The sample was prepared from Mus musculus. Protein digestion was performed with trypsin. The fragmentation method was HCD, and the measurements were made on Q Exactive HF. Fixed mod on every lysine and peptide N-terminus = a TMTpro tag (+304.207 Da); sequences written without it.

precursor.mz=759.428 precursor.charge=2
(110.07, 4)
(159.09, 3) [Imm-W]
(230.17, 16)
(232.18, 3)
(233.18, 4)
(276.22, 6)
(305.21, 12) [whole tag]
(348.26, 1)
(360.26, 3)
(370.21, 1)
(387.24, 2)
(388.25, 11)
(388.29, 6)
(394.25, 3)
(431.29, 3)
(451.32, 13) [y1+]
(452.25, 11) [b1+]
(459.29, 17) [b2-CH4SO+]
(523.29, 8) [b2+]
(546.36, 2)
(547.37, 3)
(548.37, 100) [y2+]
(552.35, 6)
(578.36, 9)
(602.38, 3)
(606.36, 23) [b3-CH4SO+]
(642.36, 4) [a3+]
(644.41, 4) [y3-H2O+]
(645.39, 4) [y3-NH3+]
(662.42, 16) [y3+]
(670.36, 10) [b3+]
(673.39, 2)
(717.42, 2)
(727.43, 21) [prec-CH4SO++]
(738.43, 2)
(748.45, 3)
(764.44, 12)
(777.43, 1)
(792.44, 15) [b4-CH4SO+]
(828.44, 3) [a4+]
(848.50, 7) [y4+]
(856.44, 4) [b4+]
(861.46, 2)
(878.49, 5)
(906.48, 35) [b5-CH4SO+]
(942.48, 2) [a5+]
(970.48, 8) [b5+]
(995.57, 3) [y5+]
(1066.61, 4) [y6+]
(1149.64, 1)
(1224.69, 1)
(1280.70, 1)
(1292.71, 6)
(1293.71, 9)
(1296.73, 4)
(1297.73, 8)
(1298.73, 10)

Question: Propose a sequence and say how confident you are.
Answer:
1) M(+15.99)AFWNPK	0.99